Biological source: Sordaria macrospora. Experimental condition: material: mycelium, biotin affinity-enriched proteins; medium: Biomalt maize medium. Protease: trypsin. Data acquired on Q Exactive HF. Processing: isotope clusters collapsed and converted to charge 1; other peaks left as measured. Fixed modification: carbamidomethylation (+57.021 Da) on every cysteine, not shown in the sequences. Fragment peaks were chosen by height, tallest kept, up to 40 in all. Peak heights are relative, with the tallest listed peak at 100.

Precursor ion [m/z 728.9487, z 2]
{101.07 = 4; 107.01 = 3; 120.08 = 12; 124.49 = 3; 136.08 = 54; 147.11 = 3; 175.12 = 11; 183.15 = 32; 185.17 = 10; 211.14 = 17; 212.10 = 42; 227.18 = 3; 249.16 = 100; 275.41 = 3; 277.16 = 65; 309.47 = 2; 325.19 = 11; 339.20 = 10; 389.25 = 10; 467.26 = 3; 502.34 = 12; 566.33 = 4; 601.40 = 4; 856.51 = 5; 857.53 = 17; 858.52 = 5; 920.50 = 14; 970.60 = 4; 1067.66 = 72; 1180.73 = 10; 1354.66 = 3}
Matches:
  YILPLQQVILTR, 99%
Mods: none; Chemical formula: C69H117N17O17; Monoisotopic mass: 1455.8813 Da; Bonds covered: 8 of 11; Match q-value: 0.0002; Protein's organism: Sordaria macrospora; Observed mass: 1455.883 Da; Residues the ladder does not order: Y1-I2, L10-T11
Matched peaks:
mz,ion
101.07,Q immonium
136.08,Y immonium
175.12,y1
183.15,int LP-CO
211.14,int LP
227.18,int IL
249.16,a2
277.16,b2
339.20,int PLQ
389.25,y3
467.26,int PLQQ
502.34,y4
566.33,int PLQQV
601.40,y5
857.53,y7
970.60,y8
1067.66,y9